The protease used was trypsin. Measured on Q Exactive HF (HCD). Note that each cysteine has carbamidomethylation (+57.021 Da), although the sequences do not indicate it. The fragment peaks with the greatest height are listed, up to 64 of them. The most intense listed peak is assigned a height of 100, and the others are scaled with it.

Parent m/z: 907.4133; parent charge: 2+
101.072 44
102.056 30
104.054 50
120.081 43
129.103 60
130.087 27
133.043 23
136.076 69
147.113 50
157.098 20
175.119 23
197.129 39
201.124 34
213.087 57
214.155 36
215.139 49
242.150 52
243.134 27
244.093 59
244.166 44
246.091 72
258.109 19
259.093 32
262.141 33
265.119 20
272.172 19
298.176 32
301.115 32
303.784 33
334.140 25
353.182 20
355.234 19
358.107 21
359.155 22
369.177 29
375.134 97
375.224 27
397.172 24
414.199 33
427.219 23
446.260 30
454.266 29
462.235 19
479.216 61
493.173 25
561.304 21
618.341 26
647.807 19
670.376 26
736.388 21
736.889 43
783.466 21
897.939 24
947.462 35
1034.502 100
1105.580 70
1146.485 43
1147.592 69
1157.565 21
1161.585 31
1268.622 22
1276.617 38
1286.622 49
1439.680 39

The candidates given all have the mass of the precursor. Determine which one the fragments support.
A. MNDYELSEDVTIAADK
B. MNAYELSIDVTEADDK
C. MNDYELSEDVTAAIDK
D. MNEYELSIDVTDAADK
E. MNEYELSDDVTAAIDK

E, which is MNEYELSDDVTAAIDK.

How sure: 0.99
Identified fragments:
mz,ion
147.113,y1 +K
262.141,y2 +D
375.224,y3 +I
446.260,y4 +A
618.341,y6 +TA
947.462,y9 +DDV
1034.502,y10 +S
1147.592,y11 +L
1276.617,y12 +E
1439.680,y13 +Y
246.091,b2 +MN
375.134,b3 +E
129.103,y1-H2O
130.087,y1-NH3
358.107,b3-NH3
102.056,imm. E
104.054,imm. M
136.076,imm. Y
Further peaks fit a co-eluting peptide: QDGLIEEEDIPSLEPK (2+), giving b2 244.093, y2 244.166, b3 301.115, b4 414.199, y6 670.376, y7 783.466